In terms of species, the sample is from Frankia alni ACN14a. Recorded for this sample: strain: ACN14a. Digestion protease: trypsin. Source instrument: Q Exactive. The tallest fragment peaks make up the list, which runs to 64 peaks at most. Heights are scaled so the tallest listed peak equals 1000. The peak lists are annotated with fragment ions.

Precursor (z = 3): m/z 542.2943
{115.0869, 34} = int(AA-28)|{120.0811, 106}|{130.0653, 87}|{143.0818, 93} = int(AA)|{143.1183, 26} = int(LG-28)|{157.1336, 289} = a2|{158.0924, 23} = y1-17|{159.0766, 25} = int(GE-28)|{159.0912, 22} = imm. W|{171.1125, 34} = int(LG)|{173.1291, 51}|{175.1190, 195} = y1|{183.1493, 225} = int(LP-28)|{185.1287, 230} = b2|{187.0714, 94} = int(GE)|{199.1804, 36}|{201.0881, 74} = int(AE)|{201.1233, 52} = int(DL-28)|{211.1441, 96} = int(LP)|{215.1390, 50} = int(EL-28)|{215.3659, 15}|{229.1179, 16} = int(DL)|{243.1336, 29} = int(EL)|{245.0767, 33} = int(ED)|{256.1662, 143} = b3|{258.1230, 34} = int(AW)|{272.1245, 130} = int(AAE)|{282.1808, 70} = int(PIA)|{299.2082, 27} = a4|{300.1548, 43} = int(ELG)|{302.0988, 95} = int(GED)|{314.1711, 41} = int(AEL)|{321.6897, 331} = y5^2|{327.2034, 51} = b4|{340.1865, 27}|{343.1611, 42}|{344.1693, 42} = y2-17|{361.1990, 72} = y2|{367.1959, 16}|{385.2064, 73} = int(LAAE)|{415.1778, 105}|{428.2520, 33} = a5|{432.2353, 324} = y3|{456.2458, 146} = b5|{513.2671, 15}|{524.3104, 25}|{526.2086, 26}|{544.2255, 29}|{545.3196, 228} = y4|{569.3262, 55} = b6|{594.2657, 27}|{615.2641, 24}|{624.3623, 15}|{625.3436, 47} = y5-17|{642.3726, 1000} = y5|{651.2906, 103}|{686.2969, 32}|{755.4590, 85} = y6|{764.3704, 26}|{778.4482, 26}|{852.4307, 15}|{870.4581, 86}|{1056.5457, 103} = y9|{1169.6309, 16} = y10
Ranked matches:
1) ALAAELGEDLPIAWR | 99%
Modifications: none; Molecular formula: C74H117N19O22; Calculated mass: 1623.8621 Da; Bond coverage: 11 of 14; Organism: Frankia alni